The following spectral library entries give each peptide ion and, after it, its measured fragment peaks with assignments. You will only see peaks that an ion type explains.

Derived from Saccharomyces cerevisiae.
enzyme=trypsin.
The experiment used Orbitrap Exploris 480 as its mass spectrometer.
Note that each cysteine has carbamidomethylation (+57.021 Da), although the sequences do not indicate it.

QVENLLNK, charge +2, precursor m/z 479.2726
129.102 | 39 [y1-H2O],
130.086 | 16 [y1-NH3],
147.113 | 25 [y1],
200.139 | 100 [a2],
216.099 | 3 [EN-CO internal],
228.135 | 16 [b2],
243.146 | 5 [y2-H2O],
244.095 | 21 [EN internal],
244.129 | 5 [y2-NH3],
261.157 | 31 [y2],
301.188 | 3 [y5^2],
340.155 | 6 [b3-NH3],
357.176 | 25 [b3],
374.242 | 13 [y3],
470.271 | 3 [prec-H2O^2],
487.327 | 10 [y4],
713.385 | 7 [y6-NH3],
730.410 | 35 [y6]
Conf.: firm, 99%